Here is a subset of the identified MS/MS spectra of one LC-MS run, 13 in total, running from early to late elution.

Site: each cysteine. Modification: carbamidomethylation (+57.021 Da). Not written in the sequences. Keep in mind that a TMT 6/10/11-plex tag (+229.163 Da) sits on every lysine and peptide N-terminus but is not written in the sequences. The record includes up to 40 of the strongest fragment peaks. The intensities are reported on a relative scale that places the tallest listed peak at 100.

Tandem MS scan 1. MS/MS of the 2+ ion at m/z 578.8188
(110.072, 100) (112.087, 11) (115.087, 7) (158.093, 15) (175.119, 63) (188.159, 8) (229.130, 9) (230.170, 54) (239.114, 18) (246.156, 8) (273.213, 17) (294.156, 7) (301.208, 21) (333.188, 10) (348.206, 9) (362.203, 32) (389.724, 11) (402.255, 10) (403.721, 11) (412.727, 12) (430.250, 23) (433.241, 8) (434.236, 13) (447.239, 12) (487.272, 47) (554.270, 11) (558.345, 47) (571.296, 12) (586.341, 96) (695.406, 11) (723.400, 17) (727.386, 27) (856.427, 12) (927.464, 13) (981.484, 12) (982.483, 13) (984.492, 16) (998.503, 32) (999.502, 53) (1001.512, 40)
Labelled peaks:
y1 +R: 175.119
y2 +A: 246.156
y3 +S: 333.188
y4 +T: 434.236
y5 +H: 571.296
y7 +GV: 727.386
y8 +E: 856.427
b1 +A: 301.208
b2 +E: 430.250
b3 +G: 487.272
b4 +V: 586.341
b5 +H: 723.400
b5^2: 362.203
b6^2 +T: 412.727
y1-17: 158.093
y2-17: 229.130
y5-17: 554.270
b6-18^2: 403.721
b7-18^2: 447.239
a1: 273.213
a2: 402.255
a4: 558.345
a5: 695.406
int(HT): 239.114
int(GVH): 294.156
immonium H: 110.072
immonium R-17: 112.087
whole tag: 230.170
Sequences that fit:
1. AEGVHTSAR, very high, 99%
PTMs: only the fixed ones; Precursor error: +2.7 ppm; Organism: Mus musculus; Observed mass: 1155.623 Da

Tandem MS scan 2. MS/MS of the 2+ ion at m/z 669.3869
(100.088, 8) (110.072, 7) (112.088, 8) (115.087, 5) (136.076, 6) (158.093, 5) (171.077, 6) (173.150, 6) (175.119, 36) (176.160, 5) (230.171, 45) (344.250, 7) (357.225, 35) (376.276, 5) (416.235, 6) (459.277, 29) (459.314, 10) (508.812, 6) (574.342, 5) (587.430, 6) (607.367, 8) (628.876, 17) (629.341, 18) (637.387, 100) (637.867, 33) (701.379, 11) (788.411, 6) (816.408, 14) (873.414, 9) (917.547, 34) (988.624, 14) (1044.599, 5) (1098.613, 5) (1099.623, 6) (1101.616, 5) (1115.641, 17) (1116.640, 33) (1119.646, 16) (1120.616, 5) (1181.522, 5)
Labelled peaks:
y1 +R: 175.119
b1 +K: 587.430
b4 +QSD: 917.547
b4^2: 459.277
b5^2 +V: 508.812
y1-17: 158.093
y3-64: 357.225
prec-64^2: 637.387
immonium R-17: 112.088
whole tag: 230.171
Sequences that fit:
1. KQSDVM[Oxidation]R, high, 95%
PTMs: oxidation on M6; Precursor error: +4.0 ppm; Organism: Mus musculus; Observed mass: 1336.759 Da

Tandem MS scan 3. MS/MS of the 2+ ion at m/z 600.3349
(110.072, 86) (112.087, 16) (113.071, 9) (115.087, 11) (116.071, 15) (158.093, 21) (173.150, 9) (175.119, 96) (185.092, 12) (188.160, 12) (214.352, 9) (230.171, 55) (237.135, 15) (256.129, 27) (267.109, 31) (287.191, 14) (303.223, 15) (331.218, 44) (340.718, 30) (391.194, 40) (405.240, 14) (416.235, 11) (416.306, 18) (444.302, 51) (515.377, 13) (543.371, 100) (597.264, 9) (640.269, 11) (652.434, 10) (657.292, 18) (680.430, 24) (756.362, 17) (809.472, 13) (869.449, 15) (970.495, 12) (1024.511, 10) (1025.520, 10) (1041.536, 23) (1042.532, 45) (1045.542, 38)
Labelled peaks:
y1 +R: 175.119
y3 +SE: 391.194
y5 +HE: 657.292
y6 +V: 756.362
y7 +I: 869.449
b1 +T: 331.218
b2 +I: 444.302
b3 +V: 543.371
b4 +H: 680.430
b4^2: 340.718
b5 +E: 809.472
b5^2: 405.240
y1-17: 158.093
y5-17: 640.269
a1: 303.223
a2: 416.306
a3: 515.377
a4: 652.434
int(VH): 237.135
int(HE): 267.109
immonium H: 110.072
immonium R-17: 112.087
whole tag: 230.171
Sequences that fit:
1. TIVHESER, very high, 99%
PTMs: only the fixed ones; Precursor error: +3.6 ppm; Organism: Mus musculus; Observed mass: 1198.655 Da

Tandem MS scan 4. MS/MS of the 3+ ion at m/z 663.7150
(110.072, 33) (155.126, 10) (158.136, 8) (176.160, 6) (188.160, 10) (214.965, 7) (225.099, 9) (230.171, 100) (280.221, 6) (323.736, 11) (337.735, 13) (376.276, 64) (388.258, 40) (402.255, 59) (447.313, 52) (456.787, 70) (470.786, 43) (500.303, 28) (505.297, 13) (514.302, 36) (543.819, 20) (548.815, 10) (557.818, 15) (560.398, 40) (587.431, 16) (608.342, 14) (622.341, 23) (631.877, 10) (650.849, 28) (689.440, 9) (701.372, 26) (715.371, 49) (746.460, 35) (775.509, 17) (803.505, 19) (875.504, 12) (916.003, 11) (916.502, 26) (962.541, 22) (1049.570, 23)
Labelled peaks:
y1 +K: 376.276
y2 +A: 447.313
y3 +L: 560.398
y4 +E: 689.440
y5 +G: 746.460
y6 +E: 875.504
y7 +S: 962.541
y8 +S: 1049.570
b1 +K: 587.431
b2^2 +S: 337.735
b3 +E: 803.505
b3^2: 402.255
b4^2 +H: 470.786
b5^2 +S: 514.302
b6^2 +S: 557.818
b7^2 +E: 622.341
b8^2 +G: 650.849
b9^2 +E: 715.371
b5-18^2: 505.297
b6-18^2: 548.815
a3: 775.509
int(HS): 225.099
immonium H: 110.072
whole tag: 230.171
Sequences that fit:
1. KSEHSSEGELAK, very high, 99%
PTMs: only the fixed ones; Precursor error: +4.3 ppm; Organism: Mus musculus; Observed mass: 1988.123 Da

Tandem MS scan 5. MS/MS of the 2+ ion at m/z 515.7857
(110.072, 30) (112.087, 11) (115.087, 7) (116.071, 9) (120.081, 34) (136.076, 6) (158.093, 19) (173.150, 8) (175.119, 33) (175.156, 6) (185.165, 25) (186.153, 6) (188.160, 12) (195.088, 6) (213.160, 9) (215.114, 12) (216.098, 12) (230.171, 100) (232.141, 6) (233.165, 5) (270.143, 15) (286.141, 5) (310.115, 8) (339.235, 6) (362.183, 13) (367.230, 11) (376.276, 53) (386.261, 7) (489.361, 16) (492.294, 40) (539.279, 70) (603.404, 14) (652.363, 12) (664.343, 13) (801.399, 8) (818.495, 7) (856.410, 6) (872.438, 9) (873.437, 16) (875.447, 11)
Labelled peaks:
y1 +R: 175.119
y2 +G: 232.141
y4 +IF: 492.294
y6 +GD: 664.343
b1 +H: 367.230
b3 +GD: 539.279
b4 +I: 652.363
y1-17: 158.093
y2-17: 215.114
y3-17: 362.183
a1: 339.235
int(GDI): 286.141
immonium H: 110.072
immonium R-17: 112.087
immonium F: 120.081
whole tag: 230.171
Sequences that fit:
1. HGDIFGR, very high, 99%
PTMs: only the fixed ones; Precursor error: +0.9 ppm; Organism: Mus musculus; Observed mass: 1029.557 Da

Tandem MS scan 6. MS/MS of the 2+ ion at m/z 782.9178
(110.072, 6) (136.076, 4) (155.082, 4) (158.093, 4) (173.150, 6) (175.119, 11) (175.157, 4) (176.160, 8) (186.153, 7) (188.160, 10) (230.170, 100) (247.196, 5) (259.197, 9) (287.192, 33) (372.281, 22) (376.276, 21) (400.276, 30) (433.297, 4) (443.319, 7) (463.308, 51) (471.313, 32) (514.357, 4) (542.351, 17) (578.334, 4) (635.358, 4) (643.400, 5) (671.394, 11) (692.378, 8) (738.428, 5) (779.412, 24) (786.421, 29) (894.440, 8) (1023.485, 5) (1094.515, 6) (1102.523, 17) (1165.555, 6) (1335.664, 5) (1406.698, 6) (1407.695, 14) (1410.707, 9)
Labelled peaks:
y1 +K: 376.276
y2 +S: 463.308
y3 +D: 578.334
y4 +G: 635.358
y5 +G: 692.378
y6 +S: 779.412
y7 +D: 894.440
y8 +E: 1023.485
y9 +A: 1094.515
y10 +A: 1165.555
b1 +G: 287.192
b2 +L: 400.276
b3 +A: 471.313
b4 +A: 542.351
b5 +E: 671.394
b6 +D: 786.421
b10: 1102.523
a1: 259.197
a2: 372.281
a3: 443.319
a4: 514.357
a5: 643.400
whole tag: 230.170
Sequences that fit:
1. GLAAEDSGGDSK, very high, 99%
PTMs: only the fixed ones; Precursor error: +4.1 ppm; Organism: Mus musculus; Observed mass: 1563.821 Da

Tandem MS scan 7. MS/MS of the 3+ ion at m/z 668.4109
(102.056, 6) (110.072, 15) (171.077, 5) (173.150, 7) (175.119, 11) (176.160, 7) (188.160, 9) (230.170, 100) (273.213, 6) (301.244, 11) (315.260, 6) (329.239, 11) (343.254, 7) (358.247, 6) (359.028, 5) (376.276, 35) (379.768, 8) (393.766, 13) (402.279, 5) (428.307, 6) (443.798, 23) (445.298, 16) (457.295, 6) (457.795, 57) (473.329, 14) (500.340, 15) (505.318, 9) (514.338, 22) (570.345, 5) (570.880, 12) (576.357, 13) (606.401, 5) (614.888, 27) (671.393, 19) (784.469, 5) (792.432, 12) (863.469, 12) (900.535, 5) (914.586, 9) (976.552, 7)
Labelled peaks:
y1 +K: 376.276
y2 +E: 505.318
y3 +A: 576.357
y5 +SE: 792.432
y6 +A: 863.469
y7 +L: 976.552
b2^2 +KQ: 358.247
b3^2 +A: 393.766
b4 +Q: 914.586
b4^2: 457.795
b5^2 +I: 514.338
b6^2 +L: 570.880
b7^2 +A: 606.401
immonium E: 102.056
whole tag: 230.170
Sequences that fit:
1. KQAQILASEAEK, very high, 99%
PTMs: only the fixed ones; Precursor error: +3.9 ppm; Organism: Mus musculus; Observed mass: 2002.211 Da

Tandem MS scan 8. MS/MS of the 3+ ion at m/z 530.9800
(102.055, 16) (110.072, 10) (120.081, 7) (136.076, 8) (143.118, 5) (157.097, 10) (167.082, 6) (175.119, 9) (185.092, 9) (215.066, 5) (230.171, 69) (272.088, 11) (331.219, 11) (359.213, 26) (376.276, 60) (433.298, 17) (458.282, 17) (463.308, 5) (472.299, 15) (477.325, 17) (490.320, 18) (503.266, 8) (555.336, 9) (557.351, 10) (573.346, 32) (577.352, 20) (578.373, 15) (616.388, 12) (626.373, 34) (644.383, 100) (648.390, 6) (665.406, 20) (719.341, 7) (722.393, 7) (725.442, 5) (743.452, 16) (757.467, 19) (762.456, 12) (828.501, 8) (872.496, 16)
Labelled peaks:
y1 +K: 376.276
y2 +G: 433.298
y3 +G: 490.320
y4 +S: 577.352
y5 +A: 648.390
b2 +ID: 458.282
b3 +V: 557.351
b4 +S: 644.383
b5 +V: 743.452
b6 +E: 872.496
b4-18: 626.373
b5-18: 725.442
a4: 616.388
immonium E: 102.055
whole tag: 230.171
Sequences that fit:
1. IDVSVEAASGGK, high, 90%
PTMs: only the fixed ones; Precursor error: +9.5 ppm; Organism: Mus musculus; Observed mass: 1589.918 Da

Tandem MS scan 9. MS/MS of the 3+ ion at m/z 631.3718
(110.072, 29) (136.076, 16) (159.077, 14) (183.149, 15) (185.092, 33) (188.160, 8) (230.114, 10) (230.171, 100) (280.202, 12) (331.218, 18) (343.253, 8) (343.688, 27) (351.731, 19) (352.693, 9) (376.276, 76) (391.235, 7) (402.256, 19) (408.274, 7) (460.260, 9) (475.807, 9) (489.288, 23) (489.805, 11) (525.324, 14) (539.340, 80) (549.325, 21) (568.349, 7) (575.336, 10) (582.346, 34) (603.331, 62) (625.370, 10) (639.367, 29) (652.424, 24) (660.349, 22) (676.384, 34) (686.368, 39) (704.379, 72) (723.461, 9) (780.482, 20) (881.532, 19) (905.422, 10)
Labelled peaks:
y1 +K: 376.276
y2 +Y: 539.340
y3 +I: 652.424
y4 +A: 723.461
y5 +G: 780.482
y6 +T: 881.532
b1 +T: 331.218
b2 +A: 402.256
b3 +S: 489.288
b4 +N: 603.331
b5 +T: 704.379
b5-18: 686.368
a4: 575.336
a5: 676.384
prec-18^3: 625.370
int(AS): 159.077
int(TGA): 230.114
immonium Y: 136.076
whole tag: 230.171
Sequences that fit:
1. TASNTPPITGAIYK, very high, 99%
PTMs: only the fixed ones; Precursor error: +6.1 ppm; Organism: Mus musculus; Observed mass: 1891.094 Da

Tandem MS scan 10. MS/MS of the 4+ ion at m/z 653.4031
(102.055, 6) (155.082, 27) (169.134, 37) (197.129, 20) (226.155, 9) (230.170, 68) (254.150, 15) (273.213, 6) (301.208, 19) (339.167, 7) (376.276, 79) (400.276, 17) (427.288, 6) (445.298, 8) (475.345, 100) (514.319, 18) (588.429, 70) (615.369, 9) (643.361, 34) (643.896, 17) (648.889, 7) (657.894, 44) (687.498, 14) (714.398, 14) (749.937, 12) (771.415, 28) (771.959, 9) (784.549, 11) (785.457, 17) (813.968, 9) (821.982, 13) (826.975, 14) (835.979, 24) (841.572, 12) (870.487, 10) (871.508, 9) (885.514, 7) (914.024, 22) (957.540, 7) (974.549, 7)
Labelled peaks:
y1 +K: 376.276
y2 +V: 475.345
y3 +I: 588.429
y4 +V: 687.498
y5 +P: 784.549
y6 +G: 841.572
b1 +A: 301.208
b2 +V: 400.276
b3 +N: 514.319
b4 +E: 643.361
b5 +A: 714.398
b6 +G: 771.415
b7 +V: 870.487
b9^2 +SK: 657.894
b11^2 +PS: 749.937
b12^2 +A: 785.457
b13^2 +T: 835.979
b14^2 +V: 885.514
b15^2 +G: 914.024
b13-18^2: 826.975
a1: 273.213
a4: 615.369
int(GP): 155.082
int(PV-28): 169.134
int(PV): 197.129
int(VGP): 254.150
int(SK-18): 427.288
int(SK): 445.298
immonium E: 102.055
whole tag: 230.170
Sequences that fit:
1. AVNEAGVSKPSATVGPVIVK, very high, 99%
PTMs: only the fixed ones; Precursor error: +4.1 ppm; Organism: Mus musculus; Observed mass: 2609.583 Da

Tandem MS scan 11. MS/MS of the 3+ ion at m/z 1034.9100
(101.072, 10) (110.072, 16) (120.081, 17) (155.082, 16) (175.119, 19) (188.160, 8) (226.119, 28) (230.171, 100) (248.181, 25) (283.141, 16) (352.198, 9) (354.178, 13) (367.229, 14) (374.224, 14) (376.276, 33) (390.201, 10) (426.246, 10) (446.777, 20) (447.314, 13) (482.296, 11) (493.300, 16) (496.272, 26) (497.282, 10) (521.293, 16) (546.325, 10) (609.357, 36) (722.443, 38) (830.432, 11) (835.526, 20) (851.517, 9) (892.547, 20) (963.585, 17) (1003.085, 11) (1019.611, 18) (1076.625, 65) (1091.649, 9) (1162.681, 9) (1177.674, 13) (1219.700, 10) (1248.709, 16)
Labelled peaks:
y1 +R: 175.119
y4 +GPP: 426.246
y5 +A: 497.282
y8 +LLQ: 851.517
y11 +PGA: 1076.625
y12 +T: 1177.674
y13 +A: 1248.709
b1 +H: 367.229
b2 +E: 496.272
b3 +L: 609.357
b4 +L: 722.443
b5 +L: 835.526
b6 +G: 892.547
b6^2: 446.777
b7 +A: 963.585
b7^2: 482.296
b9 +AG: 1091.649
b9^2: 546.325
b10 +A: 1162.681
b11 +G: 1219.700
y3-17: 352.198
int(GP): 155.082
int(PQ): 226.119
int(GPQ): 283.141
int(PQQ): 354.178
immonium Q: 101.072
immonium H: 110.072
whole tag: 230.171
Sequences that fit:
1. HELLLGAAGAGPGAGPQQATPGALLQAGPPR, very high, 99%
PTMs: only the fixed ones; Precursor error: +4.7 ppm; Organism: Mus musculus; Observed mass: 3101.708 Da

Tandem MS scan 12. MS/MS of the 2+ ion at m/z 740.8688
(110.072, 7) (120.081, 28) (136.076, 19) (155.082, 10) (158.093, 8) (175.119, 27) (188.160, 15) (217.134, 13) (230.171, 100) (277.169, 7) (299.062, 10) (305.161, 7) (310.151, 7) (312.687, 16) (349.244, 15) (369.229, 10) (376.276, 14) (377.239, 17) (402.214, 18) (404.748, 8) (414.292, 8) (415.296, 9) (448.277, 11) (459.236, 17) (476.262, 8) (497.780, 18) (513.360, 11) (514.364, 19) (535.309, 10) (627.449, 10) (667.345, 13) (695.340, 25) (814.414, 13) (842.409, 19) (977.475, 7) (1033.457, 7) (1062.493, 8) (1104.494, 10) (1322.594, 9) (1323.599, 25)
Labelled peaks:
y1 +R: 175.119
y4 +GPF: 476.262
y8: 1033.457
y9 +A: 1104.494
b1 +F: 377.239
b2 +A: 448.277
b3 +S: 535.309
b4 +C: 695.340
b5 +F: 842.409
b7 +YG: 1062.493
y1-17: 158.093
y2-17: 305.161
y3-17: 402.214
y4-17: 459.236
a1: 349.244
a4: 667.345
a5: 814.414
int(GP): 155.082
immonium F: 120.081
immonium Y: 136.076
whole tag: 230.171
Sequences that fit:
1. FASCFYGPFR, very high, 99%
PTMs: only the fixed ones; Precursor error: +3.9 ppm; Organism: Mus musculus; Observed mass: 1479.723 Da

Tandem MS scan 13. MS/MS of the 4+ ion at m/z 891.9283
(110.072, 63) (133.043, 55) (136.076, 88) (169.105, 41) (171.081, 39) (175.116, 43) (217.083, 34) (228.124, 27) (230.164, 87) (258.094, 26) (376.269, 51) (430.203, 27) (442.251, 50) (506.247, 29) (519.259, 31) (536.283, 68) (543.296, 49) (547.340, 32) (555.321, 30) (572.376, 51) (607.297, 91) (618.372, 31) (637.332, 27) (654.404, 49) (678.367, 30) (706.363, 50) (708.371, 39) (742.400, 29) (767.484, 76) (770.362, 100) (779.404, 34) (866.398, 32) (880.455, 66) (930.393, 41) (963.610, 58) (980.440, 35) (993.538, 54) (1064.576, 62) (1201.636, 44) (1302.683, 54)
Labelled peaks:
y4: 536.283
y5 +T: 637.332
y6 +A: 708.371
y7 +A: 779.404
y8 +T: 880.455
y9 +L: 993.538
y10 +A: 1064.576
y11 +H: 1201.636
y12 +T: 1302.683
b2 +M[Oxidation]E: 506.247
b3 +T: 607.297
b4 +Y: 770.362
b5 +C: 930.393
y4-17: 519.259
b2-64: 442.251
b3-64: 543.296
b4-64: 706.363
b5-64: 866.398
b6-64: 980.440
int(TD): 217.083
immonium H: 110.072
immonium C(cam): 133.043
immonium Y: 136.076
Sequences that fit:
1. M[Oxidation]ETYCNSGSTDTSSVINAVTHALTAATPYTR, high, 90%
PTMs: oxidation on M1; Precursor error: +3.6 ppm; Organism: Mus musculus; Observed mass: 3563.684 Da

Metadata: Sample species: Mus musculus. Conditions of this sample: material: skeletal muscle. Proteolytic enzyme: trypsin. Mass spectrometer: Q Exactive HF.